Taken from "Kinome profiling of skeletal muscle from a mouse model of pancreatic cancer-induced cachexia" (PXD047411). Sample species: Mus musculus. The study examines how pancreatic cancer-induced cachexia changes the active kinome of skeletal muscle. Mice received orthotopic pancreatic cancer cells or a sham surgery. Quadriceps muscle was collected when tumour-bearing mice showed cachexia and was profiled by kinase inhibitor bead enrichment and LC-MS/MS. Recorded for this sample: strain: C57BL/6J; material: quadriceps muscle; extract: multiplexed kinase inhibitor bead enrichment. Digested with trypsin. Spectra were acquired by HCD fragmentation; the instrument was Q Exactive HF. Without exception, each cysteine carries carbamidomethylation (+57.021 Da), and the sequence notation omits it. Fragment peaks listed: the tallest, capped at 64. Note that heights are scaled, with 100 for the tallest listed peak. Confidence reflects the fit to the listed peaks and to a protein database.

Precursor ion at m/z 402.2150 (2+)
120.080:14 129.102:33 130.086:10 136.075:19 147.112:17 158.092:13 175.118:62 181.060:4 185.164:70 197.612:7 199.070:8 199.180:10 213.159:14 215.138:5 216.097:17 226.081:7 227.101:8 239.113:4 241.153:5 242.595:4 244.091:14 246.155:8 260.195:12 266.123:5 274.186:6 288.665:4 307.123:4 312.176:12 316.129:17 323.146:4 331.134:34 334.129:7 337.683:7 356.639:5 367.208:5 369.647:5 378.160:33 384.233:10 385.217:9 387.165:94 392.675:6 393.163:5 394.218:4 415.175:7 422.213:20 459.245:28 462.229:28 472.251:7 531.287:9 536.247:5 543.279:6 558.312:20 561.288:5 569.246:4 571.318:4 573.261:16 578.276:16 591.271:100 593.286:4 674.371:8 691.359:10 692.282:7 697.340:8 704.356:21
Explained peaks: 158.092 [y1-NH3] | 175.118 [y1] | 185.164 [a2] | 213.159 [b2] | 462.229 [y4] | 573.261 [y5-H2O] | 591.271 [y5] | 704.356 [y6]
Rank 1: VIESAER (95%)
Chemical formula: C33H58N10O13 | Calculated monoisotopic mass: 802.4185 Da | Precursor mass error: -3.8 ppm | Share of listed intensity explained: 33% | Backbone bonds with an ion: 4 of 6 | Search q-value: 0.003 | Protein match: Myosin-binding protein C, fast-type (Mybpc2, Q5XKE0) | Residues: 599-605 | Protein's organism: Mus musculus | Neutral mass: 802.415 Da | Termini: one end was not made by the enzyme